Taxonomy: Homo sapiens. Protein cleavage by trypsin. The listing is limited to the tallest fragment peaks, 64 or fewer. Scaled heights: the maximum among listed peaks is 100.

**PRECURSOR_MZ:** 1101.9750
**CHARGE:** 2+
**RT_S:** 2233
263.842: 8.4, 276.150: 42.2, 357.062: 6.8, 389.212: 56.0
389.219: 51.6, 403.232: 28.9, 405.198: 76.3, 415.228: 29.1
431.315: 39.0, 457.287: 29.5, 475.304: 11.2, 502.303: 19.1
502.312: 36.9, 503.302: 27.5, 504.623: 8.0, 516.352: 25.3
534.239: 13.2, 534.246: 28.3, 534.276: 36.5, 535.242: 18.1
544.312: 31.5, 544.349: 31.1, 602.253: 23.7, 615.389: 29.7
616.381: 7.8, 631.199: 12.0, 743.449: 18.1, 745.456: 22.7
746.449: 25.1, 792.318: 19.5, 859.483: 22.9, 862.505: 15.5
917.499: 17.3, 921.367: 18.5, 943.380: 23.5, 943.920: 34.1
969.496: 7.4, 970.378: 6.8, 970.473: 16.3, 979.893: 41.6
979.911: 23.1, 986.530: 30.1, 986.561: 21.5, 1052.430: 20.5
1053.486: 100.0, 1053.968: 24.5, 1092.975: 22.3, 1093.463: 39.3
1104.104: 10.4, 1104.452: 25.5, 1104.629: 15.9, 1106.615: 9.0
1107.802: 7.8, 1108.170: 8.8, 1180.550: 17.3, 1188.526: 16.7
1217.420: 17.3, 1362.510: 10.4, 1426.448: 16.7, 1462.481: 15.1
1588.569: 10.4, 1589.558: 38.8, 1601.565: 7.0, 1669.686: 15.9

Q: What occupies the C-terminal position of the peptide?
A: Lysine, K.

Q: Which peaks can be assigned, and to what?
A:
276.150 → y2
405.198 → y3
534.239 → y4
792.318 → y6
921.367 → y7
1217.420 → y9
1588.569 → y12
943.380 → y15²⁺
1052.430 → y17²⁺
389.219 → b4
502.303 → b5
615.389 → b6
743.449 → b7
986.530 → b9
1669.686 → b14
1362.510 → y11-H3PO4
970.378 → y16-NH3²⁺
969.496 → b9-NH3
1092.975 → p-H2O²⁺
1093.463 → p-NH3²⁺
403.232 → internal FAAL

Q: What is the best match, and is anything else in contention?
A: VFAALIQDQS(+79.97)EEEEEEEK
Confidence in the match: firm
Also possible: nothing close

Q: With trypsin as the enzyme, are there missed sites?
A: No site was missed.

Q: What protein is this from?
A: ATP-binding cassette sub-family F member 1 (ABCF1, Q8NE71), residues 131 to 148.

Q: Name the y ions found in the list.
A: y2, y3, y4, y6, y7, y9, y12, y15 and y17.

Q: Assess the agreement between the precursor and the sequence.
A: The theoretical m/z is 1101.9699, which gives an error of +4.6 ppm.